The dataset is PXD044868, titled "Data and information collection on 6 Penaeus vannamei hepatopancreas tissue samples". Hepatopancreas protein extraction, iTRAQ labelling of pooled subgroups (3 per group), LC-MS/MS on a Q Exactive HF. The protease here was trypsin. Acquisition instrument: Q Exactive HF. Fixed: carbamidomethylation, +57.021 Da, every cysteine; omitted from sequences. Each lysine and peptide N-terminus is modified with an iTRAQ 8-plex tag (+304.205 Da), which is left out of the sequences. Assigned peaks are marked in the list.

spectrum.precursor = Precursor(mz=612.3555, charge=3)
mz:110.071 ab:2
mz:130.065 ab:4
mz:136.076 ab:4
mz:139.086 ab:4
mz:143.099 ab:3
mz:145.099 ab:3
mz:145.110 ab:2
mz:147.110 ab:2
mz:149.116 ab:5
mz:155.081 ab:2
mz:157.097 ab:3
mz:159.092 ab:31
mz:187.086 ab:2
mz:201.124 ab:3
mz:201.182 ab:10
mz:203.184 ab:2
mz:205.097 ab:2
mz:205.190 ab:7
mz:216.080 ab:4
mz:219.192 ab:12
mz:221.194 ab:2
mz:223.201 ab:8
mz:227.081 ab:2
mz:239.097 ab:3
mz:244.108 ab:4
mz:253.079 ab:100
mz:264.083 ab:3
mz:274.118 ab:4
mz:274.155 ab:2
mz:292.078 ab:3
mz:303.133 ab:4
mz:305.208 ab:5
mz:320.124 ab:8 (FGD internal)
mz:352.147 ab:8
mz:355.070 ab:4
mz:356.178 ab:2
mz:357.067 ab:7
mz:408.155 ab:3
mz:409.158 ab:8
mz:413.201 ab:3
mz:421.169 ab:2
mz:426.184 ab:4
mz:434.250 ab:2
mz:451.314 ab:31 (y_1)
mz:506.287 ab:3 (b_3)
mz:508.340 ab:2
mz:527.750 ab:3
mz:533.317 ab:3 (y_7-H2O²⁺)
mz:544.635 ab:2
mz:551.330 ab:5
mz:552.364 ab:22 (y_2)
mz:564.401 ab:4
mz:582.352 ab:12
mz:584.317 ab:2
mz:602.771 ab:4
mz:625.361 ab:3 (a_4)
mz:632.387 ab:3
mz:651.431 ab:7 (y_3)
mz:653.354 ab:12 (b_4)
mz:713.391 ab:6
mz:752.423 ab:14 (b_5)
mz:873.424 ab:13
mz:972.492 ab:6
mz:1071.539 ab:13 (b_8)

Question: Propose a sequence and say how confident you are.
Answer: GSGFVFGDLVTK
Reliability: 99%
Not ruled out: nothing close

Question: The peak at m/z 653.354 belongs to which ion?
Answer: Peak m/z 653.354 -> b_4: the first 4 residues (GSGF), charge 1+.

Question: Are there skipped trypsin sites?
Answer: No.

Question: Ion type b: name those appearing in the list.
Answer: b3, b4, b5 and b8.

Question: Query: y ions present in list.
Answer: y1, y2 and y3.